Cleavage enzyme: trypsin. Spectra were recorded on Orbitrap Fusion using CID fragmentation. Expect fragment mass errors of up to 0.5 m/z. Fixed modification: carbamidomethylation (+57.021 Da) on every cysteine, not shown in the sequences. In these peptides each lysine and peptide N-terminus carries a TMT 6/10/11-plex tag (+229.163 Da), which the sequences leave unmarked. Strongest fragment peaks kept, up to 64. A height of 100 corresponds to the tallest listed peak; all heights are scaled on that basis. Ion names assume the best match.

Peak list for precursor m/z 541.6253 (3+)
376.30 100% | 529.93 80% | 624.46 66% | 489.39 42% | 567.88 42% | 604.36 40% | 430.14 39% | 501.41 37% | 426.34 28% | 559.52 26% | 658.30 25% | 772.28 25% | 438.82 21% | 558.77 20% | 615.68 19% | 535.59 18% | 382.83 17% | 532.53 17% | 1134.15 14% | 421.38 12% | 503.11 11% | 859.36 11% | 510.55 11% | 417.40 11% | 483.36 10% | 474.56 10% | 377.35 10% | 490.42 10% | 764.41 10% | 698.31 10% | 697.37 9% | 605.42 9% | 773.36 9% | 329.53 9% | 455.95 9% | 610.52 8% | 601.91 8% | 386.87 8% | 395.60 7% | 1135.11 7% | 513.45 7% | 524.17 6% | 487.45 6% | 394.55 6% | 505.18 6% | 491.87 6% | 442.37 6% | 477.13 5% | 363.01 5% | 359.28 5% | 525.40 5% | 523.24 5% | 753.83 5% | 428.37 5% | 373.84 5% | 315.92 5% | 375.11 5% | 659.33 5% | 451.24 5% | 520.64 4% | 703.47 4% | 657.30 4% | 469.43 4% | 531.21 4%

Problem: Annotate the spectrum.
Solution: y1 = 376.30 | y2 = 489.39 | y3 = 604.36 | y4 = 764.41 | y4++ = 382.83 | y5++ = 426.34 | y6++ = 483.36 | b3 = 658.30 | b4 = 772.28 | b4++ = 386.87 | b5 = 859.36 | b5++ = 430.14 | b6++ = 510.55 | b7++ = 567.88 | b8++ = 624.46 | y5-H2O++ = 417.40 | b5-H2O++ = 421.38 | b6-H2O++ = 501.41 | b7-H2O++ = 558.77 | parent-H2O+++ = 535.59 | y1 iso1 = 377.35 | y2 iso1 = 490.42 | y3 iso1 = 605.42 | b3 iso1 = 659.33 | b4 iso1 = 773.36

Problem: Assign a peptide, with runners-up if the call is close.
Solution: EWLNSCDLK (confidence 0.99)

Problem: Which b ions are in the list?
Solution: b3, b4, b5, b6, b7 and b8.